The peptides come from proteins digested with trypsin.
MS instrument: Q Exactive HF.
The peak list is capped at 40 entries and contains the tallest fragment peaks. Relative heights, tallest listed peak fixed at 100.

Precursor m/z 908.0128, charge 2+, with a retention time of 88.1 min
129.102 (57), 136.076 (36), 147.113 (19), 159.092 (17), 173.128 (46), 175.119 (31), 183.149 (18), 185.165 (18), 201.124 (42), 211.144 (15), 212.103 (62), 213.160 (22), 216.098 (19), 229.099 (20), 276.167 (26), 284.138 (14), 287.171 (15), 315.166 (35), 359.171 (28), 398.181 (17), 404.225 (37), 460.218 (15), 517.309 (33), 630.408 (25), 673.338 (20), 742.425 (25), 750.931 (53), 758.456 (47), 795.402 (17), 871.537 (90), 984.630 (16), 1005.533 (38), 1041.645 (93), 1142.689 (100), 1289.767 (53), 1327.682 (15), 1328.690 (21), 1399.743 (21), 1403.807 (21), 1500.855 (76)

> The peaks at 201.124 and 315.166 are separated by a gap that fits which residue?
Difference 114.042, in line with asparagine (N) (residue mass 114.043).

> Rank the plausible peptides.
SLNPNFTGILQLLQTR
Confidence in the match: firm

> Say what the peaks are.
173.128 [a2], 175.119 [y1], 201.124 [b2], 212.103 [int(NP)], 276.167 [y2], 287.171 [a3], 315.166 [b3], 359.171 [int(PNF)], 404.225 [y3], 460.218 [int(PNFT)], 517.309 [y4], 673.338 [b6], 742.425 [y13-NH3^2+], 750.931 [y13^2+], 758.456 [y6], 871.537 [y7], 984.630 [y8], 1041.645 [y9], 1142.689 [y10], 1289.767 [y11], 1403.807 [y12], 1500.855 [y13]